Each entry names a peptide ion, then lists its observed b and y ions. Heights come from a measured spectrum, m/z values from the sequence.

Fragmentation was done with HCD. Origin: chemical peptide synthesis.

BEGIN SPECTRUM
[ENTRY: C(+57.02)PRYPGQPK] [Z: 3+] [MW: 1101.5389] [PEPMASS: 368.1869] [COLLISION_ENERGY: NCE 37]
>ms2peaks
(147.113, 30%) [y1]
(207.600, 4%) [b3^2+]
(244.166, 100%) [y2]
(258.091, 2%) [b2]
(263.653, 6%) [y5^2+]
(289.131, 2%) [b4^2+]
(366.168, 4%) [b6^2+]
(414.192, 29%) [b3]
(423.235, 2%) [y7^2+]
(429.246, 16%) [y4]
(471.761, 9%) [y8^2+]
(526.298, 15%) [y5]
(577.255, 9%) [b4]
(689.362, 3%) [y6]
(731.329, 8%) [b6]
(859.388, 1%) [b7]
END SPECTRUM

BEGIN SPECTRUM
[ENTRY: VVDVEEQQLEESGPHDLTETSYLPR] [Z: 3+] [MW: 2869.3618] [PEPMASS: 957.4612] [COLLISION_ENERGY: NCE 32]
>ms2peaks
(175.119, 8%) [y1]
(199.144, 39%) [b2]
(272.172, 33%) [y2]
(314.171, 100%) [b3]
(385.256, 25%) [y3]
(413.239, 10%) [b4]
(542.282, 5%) [b5]
(548.319, 5%) [y4]
(635.351, 13%) [y5]
(666.333, 6%) [y11^2+]
(671.325, 6%) [b6]
(714.859, 9%) [y12^2+]
(736.399, 21%) [y6]
(743.370, 8%) [y13^2+]
(786.886, 22%) [y14^2+]
(799.383, 3%) [b7]
(851.408, 16%) [y15^2+]
(865.441, 13%) [y7]
(915.929, 24%) [y16^2+]
(966.489, 26%) [y8]
(972.471, 28%) [y17^2+]
(1036.500, 14%) [y18^2+]
(1079.573, 26%) [y9]
(1100.529, 10%) [y19^2+]
(1165.051, 18%) [y20^2+]
(1194.600, 26%) [y10]
(1229.572, 26%) [y21^2+]
(1279.106, 6%) [y22^2+]
(1331.659, 5%) [y11]
(1336.620, 17%) [y23^2+]
(1428.712, 21%) [y12]
(1485.733, 20%) [y13]
(1572.765, 23%) [y14]
(1701.808, 10%) [y15]
(1830.850, 8%) [y16]
(1943.935, 4%) [y17]
END SPECTRUM

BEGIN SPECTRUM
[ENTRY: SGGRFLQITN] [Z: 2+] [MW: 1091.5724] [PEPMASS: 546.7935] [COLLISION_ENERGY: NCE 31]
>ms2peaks
(133.061, 60%) [y1]
(145.061, 5%) [b2]
(234.108, 82%) [y2]
(309.672, 2%) [b6^2+]
(347.193, 7%) [y3]
(358.183, 5%) [b4]
(373.701, 29%) [b7^2+]
(430.243, 8%) [b8^2+]
(480.767, 33%) [b9^2+]
(505.252, 5%) [b5]
(618.336, 25%) [b6]
(735.404, 10%) [y6]
(746.394, 100%) [b7]
(859.478, 71%) [b8]
(960.526, 23%) [b9]
END SPECTRUM